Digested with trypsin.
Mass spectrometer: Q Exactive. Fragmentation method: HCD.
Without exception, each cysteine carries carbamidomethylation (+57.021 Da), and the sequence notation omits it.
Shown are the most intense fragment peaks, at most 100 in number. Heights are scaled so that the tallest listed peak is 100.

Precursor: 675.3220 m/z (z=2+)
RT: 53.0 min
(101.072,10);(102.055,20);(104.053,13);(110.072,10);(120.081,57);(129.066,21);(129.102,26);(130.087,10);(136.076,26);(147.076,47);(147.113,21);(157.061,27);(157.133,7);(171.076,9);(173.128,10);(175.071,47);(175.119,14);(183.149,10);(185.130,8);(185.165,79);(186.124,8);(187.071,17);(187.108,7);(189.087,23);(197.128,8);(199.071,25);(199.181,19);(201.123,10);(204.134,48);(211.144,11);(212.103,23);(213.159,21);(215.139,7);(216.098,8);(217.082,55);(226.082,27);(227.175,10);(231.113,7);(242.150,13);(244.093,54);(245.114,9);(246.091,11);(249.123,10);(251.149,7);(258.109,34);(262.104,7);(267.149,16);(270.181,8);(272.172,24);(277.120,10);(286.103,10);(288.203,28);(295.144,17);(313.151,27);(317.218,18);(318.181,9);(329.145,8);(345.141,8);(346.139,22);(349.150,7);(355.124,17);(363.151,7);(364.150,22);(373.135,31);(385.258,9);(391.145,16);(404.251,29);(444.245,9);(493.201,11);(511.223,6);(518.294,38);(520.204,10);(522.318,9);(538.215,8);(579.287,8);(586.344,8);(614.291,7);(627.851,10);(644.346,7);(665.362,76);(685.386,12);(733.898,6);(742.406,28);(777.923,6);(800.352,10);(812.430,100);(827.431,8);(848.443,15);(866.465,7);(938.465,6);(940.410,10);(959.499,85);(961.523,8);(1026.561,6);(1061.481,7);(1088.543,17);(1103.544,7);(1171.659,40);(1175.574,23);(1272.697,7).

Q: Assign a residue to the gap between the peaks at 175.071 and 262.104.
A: The residue matching the gap of 87.033 is serine (S), residue mass 87.032.

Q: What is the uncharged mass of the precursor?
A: With 1.00728 as the proton mass, (m/z − 1.00728) × 2 = 1348.629 Da.

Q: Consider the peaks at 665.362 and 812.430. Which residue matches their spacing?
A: Delta = 147.068; match: phenylalanine (F) (residue mass 147.068).

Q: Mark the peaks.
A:
ion	m/z
imm E	102.055
imm F	120.081
y1-18	129.102
y1-17	130.087
a2	147.076
y1	147.113
b2-18	157.061
SL-28 internal	173.128
b2	175.071
y2-18	186.124
y2-17	187.108
SE-28 internal	189.087
SE-18 internal	199.071
SL internal	201.123
y2	204.134
SE internal	217.082
b3-18	244.093
EF-28 internal	249.123
b3	262.104
FF-28 internal	267.149
EF internal	277.120
FF internal	295.144
y3	317.218
SEF-18 internal	346.139
FNS internal	349.150
a4	363.151
SEF internal	364.150
b4-18	373.135
b4	391.145
y4	404.251
SEFF internal	511.223
y5	518.294
b5-18	520.204
b5	538.215
y10-18^2	579.287
y6	665.362
y7	812.430
y8	959.499
y9	1088.543
y10	1175.574

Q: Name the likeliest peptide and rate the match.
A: SSSEFFFNSLGK
ID confidence: 0.99

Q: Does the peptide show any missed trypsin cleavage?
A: None present.

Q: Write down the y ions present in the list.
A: y1, y2, y3, y4, y5, y6, y7, y8, y9 and y10.

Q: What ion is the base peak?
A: It is y7 at m/z 812.430: the last 7 residues (FFNSLGK), charge 1+.